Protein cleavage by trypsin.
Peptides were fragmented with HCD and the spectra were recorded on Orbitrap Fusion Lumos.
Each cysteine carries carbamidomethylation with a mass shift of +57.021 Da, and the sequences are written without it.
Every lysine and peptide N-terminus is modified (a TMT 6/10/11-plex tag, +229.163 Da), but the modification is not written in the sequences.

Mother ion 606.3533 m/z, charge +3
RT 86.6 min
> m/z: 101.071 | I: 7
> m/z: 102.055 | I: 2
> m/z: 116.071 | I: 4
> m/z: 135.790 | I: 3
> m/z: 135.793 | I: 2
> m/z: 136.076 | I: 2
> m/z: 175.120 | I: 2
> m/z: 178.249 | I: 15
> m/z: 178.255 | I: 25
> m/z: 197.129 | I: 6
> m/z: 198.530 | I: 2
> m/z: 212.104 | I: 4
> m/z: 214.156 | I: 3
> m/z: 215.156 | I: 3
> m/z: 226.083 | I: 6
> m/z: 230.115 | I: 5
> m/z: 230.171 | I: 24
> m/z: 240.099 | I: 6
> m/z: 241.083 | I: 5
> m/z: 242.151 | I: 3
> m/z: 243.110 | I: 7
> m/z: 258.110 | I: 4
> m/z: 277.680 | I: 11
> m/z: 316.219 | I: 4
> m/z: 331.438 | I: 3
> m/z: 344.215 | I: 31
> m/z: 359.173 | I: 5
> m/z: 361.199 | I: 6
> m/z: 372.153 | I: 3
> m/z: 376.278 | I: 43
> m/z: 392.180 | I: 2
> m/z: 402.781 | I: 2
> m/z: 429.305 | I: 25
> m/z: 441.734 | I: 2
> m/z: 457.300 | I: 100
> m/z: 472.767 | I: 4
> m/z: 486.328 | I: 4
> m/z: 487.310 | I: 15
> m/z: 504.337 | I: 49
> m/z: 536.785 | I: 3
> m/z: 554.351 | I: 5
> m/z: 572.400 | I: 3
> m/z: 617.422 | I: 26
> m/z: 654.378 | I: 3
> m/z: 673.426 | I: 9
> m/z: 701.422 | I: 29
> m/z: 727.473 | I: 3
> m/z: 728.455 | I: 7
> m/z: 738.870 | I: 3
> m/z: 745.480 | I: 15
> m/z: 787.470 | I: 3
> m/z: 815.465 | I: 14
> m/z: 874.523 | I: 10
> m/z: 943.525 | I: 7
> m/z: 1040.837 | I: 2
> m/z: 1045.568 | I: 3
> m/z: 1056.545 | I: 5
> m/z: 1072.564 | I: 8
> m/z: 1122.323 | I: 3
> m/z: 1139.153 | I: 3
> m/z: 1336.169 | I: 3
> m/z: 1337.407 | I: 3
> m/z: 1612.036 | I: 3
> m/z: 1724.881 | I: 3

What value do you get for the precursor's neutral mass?
From (m/z − 1.00728) × 3 we get 1816.038 Da.

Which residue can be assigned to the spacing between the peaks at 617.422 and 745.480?
A difference of 128.058 is observed; it matches glutamine (Q), residue mass 128.059.

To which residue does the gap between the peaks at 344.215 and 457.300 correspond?
gap=113.085; residue=leucine or isoleucine (L/I); residue mass=113.084

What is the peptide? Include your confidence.
- NLPFNQEQLQK (prob. 0.99)

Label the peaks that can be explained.
imm Q 101.07, imm E 102.06, internal-QL-CO 214.16, internal-QE-CO 230.12, tag ion 230.17, internal-QE-H2O 240.10, internal-QL 242.15, internal-NQ 243.11, internal-QE 258.11, a1 316.22, b1 344.22, internal-PFN 359.17, internal-NQE 372.15, y1 376.28, a2 429.31, b2 457.30, y2-H2O 486.33, y2-NH3 487.31, y2 504.34, b3 554.35, y3 617.42, a4 673.43, b4 701.42, y4-H2O 727.47, y4-NH3 728.46, y4 745.48, a5 787.47, b5 815.47, y5 874.52, b6 943.53, b7 1072.56

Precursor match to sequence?
The computed m/z is 606.3489; the error is therefore +7.3 ppm.